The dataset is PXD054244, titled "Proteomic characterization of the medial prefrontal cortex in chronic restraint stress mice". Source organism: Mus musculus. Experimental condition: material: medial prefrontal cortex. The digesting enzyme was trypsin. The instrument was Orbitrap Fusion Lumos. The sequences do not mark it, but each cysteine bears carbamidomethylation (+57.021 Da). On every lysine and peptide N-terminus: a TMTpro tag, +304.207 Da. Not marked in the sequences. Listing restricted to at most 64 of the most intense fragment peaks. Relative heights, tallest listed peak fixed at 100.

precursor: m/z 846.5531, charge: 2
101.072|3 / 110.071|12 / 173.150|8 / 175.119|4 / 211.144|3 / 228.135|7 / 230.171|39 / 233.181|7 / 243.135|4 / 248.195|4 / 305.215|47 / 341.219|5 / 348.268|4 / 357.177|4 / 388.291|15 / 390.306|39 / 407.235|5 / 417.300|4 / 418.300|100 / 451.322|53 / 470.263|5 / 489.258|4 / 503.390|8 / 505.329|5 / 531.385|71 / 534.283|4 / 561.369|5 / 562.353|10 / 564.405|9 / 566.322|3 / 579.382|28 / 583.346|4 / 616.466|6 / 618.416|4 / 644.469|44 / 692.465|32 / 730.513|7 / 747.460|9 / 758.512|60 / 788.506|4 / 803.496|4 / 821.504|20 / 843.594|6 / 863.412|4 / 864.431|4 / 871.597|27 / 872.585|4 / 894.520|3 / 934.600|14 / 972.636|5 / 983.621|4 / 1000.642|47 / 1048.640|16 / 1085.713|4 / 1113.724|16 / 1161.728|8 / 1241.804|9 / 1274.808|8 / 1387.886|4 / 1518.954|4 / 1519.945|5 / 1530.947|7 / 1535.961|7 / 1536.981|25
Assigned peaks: 101.072 -> imm. Q | 228.135 -> int LN | 243.135 -> int LE | 305.215 -> intact tag | 341.219 -> int LLN | 357.177 -> int NLE | 390.306 -> a1 | 418.300 -> b1 | 451.322 -> y1 | 470.263 -> int LNLE | 503.390 -> a2 | 531.385 -> b2 | 561.369 -> y2-H2O | 562.353 -> y2-NH3 | 579.382 -> y2 | 644.469 -> b3 | 692.465 -> y3 | 758.512 -> b4 | 803.496 -> y4-H2O | 821.504 -> y4 | 871.597 -> b5 | 934.600 -> y5 | 983.621 -> b6-NH3 | 1000.642 -> b6 | 1048.640 -> y6 | 1113.724 -> b7 | 1161.728 -> y7 | 1274.808 -> y8
Rank 1: LLLNLELQK 99%
Modified residues: only the fixed ones
Calculated mass: 1691.0842 Da
Precursor error: +4.4 ppm
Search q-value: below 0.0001
Protein: Spectrin beta chain (Sptbn2, Q68FG2)
Position in protein: 527-535
Order not shown by the fragments: none